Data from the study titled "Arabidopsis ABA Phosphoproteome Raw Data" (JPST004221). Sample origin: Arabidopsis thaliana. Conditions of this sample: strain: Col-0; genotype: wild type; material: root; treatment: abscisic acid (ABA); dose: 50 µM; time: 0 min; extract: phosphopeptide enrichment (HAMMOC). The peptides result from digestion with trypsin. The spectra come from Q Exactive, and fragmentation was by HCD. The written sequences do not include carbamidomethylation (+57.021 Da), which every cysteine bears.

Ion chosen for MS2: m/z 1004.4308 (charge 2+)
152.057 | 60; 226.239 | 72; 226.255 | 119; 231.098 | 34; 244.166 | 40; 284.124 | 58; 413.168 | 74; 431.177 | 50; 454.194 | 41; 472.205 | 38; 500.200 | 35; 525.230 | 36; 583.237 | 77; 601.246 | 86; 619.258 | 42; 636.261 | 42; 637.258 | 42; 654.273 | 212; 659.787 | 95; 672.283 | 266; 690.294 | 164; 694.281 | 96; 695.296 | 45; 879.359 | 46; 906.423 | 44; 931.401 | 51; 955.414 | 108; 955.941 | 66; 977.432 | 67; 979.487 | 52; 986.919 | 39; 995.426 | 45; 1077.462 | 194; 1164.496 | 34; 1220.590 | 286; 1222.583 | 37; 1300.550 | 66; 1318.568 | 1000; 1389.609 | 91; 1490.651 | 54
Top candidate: EATESTAPGSPTGQGPES(+79.97)PK
Confidence: 99%
Lower-ranked matches: -
Modifications: phosphorylation on S18
Monoisotopic mass: 2006.8470 Da
Precursor mass error: +0.0 ppm
Intensity explained: 73%
Bonds covered: 10 of 19
Measured neutral mass: 2006.847 Da
Order not shown by the fragments: E1-E4, P8-G9, P11-T12, G13-Q14, P16-S18, P19-K20
Peak assignments:
152.057 | 60 [n/a]; 226.239 | 72 [n/a]; 226.255 | 119 [n/a]; 231.098 | 34 [internal TE]; 244.166 | 40 [y2+]; 284.124 | 58 [b3-H2O+]; 413.168 | 74 [b4-H2O+]; 431.177 | 50 [b4+]; 454.194 | 41 [n/a]; 472.205 | 38 [n/a]; 500.200 | 35 [b5-H2O+]; 525.230 | 36 [n/a]; 583.237 | 77 [n/a]; 601.246 | 86 [b6-H2O+]; 619.258 | 42 [b6+]; 636.261 | 42 [n/a]; 637.258 | 42 [y5+]; 654.273 | 212 [n/a]; 659.787 | 95 [y13++]; 672.283 | 266 [b7-H2O+]; 690.294 | 164 [b7+]; 694.281 | 96 [y6+]; 695.296 | 45 [n/a]; 879.359 | 46 [y8+]; 906.423 | 44 [n/a]; 931.401 | 51 [b10+]; 955.414 | 108 [n/a]; 955.941 | 66 [n/a]; 977.432 | 67 [n/a]; 979.487 | 52 [y10-H3PO4+]; 986.919 | 39 [n/a]; 995.426 | 45 [precursor-H2O++]; 1077.462 | 194 [y10+]; 1164.496 | 34 [y11+]; 1220.590 | 286 [y13-H3PO4+]; 1222.583 | 37 [n/a]; 1300.550 | 66 [y13-H2O+]; 1318.568 | 1000 [y13+]; 1389.609 | 91 [y14+]; 1490.651 | 54 [y15+]